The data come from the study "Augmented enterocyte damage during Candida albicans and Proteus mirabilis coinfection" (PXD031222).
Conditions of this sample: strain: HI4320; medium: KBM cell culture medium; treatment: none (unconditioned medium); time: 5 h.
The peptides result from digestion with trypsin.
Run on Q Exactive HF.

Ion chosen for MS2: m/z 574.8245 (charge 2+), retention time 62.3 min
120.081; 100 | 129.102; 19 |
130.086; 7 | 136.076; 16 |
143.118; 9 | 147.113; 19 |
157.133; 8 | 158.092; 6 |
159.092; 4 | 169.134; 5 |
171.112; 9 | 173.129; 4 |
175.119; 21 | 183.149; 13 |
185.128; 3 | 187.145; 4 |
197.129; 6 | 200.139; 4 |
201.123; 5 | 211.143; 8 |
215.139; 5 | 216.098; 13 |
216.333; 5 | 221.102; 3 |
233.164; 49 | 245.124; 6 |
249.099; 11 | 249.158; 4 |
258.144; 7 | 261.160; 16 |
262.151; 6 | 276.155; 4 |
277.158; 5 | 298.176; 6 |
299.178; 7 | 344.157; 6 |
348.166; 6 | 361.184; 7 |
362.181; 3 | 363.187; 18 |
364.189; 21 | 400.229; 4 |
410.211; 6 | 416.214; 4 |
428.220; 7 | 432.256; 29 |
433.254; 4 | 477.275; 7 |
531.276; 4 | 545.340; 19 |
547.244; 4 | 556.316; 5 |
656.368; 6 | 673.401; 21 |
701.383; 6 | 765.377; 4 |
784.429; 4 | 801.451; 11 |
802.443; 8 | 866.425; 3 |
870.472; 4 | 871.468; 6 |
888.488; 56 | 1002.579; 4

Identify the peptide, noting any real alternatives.
FLSQQLGISR 99%

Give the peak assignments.
120.081 is immonium F | 143.118 is int LG-CO | 158.092 is y1-NH3 | 171.112 is int LG | 173.129 is int LS-CO | 175.119 is y1 | 201.123 is int LS | 216.098 is int SQ | 233.164 is a2 | 245.124 is y2-NH3 | 258.144 is int GIS | 261.160 is b2 | 262.151 is y2 | 344.157 is int SQQ | 432.256 is y4 | 545.340 is y5 | 656.368 is y6-NH3 | 673.401 is y6 | 784.429 is y7-NH3 | 801.451 is y7 | 870.472 is b8-NH3 | 871.468 is y8-NH3 | 888.488 is y8

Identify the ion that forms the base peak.
m/z 120.081 is labelled immonium F, which refers to the immonium ion of phenylalanine.